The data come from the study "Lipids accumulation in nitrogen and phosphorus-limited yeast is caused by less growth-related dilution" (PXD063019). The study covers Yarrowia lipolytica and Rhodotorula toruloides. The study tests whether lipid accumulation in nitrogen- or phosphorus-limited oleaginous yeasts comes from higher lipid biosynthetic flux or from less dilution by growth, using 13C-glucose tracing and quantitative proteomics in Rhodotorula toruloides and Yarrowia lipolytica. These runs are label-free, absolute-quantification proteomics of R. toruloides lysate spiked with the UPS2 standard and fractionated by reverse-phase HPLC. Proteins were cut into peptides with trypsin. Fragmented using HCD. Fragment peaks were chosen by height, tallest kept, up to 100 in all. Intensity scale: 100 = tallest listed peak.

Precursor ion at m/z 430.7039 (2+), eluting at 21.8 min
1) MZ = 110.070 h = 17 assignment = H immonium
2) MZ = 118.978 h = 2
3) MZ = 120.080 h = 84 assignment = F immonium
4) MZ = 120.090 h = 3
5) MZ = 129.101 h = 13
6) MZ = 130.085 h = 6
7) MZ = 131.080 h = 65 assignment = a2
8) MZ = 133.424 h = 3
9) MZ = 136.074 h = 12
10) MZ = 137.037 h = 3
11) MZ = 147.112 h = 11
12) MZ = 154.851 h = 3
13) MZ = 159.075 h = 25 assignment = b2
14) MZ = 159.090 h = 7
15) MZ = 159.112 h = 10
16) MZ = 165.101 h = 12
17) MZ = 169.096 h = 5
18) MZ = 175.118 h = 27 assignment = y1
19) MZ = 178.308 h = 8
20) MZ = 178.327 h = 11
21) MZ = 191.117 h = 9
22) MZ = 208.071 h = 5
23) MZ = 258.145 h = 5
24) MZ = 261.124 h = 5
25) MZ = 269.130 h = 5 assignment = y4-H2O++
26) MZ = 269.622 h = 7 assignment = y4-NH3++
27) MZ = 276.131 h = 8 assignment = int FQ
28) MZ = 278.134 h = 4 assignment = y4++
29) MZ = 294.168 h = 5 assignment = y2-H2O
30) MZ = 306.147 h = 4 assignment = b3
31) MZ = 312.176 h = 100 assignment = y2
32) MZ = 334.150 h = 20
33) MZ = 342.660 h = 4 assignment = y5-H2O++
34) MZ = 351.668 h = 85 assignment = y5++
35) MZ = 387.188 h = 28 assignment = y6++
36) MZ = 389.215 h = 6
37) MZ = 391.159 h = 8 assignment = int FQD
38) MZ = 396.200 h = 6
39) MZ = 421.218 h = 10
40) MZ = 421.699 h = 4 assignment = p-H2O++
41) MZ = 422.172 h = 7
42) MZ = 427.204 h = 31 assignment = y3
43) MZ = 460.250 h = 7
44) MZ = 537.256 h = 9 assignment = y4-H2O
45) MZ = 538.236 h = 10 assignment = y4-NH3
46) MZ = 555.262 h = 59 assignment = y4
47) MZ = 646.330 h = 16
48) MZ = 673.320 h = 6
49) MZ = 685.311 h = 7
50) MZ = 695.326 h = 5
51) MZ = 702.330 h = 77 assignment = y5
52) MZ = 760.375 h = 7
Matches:
1) SAFQDHR: 0.99
PTMs: none | Formula: C36H53N13O12 | Matched intensity: 74% | Bond coverage: 6 of 6 | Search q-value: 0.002